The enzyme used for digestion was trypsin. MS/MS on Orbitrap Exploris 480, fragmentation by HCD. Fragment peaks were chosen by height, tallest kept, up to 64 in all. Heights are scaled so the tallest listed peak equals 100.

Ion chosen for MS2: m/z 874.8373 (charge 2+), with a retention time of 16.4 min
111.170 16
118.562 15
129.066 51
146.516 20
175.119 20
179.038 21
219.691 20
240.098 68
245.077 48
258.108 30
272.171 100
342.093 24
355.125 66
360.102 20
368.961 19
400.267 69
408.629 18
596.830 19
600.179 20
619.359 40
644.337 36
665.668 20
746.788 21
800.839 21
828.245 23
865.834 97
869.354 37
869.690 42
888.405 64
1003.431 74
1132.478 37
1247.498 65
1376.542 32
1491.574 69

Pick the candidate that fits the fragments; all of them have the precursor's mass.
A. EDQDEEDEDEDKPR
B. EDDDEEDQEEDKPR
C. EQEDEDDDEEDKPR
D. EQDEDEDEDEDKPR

Answer D: EQDEDEDEDEDKPR.

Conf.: 0.99
Ion assignments: y2 (272.171), precursor-H2O^2 (865.834), y8 (1003.431), y12 (1491.574), y3 (400.267), b2-H2O (240.098), b3-H2O (355.125), y10 (1247.498), y7 (888.405), internal-DE (245.077), y9 (1132.478), y5 (644.337), y11 (1376.542), b2 (258.108), internal-DED-H2O (342.093), y1 (175.119), internal-DED (360.102), b5-NH3 (600.179)